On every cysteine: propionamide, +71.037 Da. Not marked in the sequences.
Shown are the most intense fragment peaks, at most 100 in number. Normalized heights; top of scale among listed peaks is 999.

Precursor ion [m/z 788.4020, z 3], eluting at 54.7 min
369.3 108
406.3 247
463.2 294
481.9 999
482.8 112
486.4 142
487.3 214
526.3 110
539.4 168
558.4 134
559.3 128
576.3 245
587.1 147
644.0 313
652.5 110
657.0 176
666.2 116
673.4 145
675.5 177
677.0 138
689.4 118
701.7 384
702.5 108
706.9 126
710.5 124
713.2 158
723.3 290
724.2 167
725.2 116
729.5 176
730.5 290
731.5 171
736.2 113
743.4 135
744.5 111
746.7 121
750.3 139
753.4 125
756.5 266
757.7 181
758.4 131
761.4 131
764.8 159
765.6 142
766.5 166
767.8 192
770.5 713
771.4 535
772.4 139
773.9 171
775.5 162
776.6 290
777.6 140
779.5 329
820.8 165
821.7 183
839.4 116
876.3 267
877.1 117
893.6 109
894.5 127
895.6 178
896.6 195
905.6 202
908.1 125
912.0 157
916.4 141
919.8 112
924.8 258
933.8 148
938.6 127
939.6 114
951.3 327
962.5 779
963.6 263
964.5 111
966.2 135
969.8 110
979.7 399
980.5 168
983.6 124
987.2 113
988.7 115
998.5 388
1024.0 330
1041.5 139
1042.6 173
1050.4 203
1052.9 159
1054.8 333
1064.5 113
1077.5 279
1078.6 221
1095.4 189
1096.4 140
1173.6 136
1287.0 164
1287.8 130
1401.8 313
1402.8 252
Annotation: b4 = 369.3 | y4 = 406.3 | y5 = 463.2 | y10++ = 481.9 | y11++ = 539.4 | y6 = 576.3 | b12++ = 644.0 | b13++ = 701.7 | y7 = 723.3 | y7 M+1 = 724.2 | b17++ = 894.5 | b18++ = 951.3 | y10 = 962.5 | y10 M+1 = 963.6 | b19++ = 979.7 | y19++ = 998.5 | y20++ = 1054.8 | y11 = 1077.5 | y11 M+1 = 1078.6 | b11 or y12-NH3 = 1173.6 | b13 = 1401.8 | b13 M+1 = 1402.8
Putative IDs:
1. GVVIEDPKSTFIDPAAM[Oxidation]IGSGSR, 0.99
Modified residues: oxidation on M17 | Molecular formula: C102H167N27O35S | Calculated mass: 2362.1839 Da | Error: +0.1 ppm | Share of listed intensity explained: 35% | Cleavages seen: 8 of 22 | Observed mass: 2362.184 Da | Order not fixed by the main ion series: G1-V3, E5-I12, P14-A16, S20-R23

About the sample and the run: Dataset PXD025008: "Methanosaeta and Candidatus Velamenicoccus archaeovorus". Conditions of this sample: run type: fraction series; organism: Methanosaeta and Candidatus Velamenicoccus archaeovorus (enrichment culture); material: cells; medium: methanogenic medium with limonene as carbon source; fraction: gel slice 01. The proteins had been digested by trypsin. Run on LTQ Orbitrap Velos, fragmented with CID. Fragment m/z values are accurate only to about 0.5.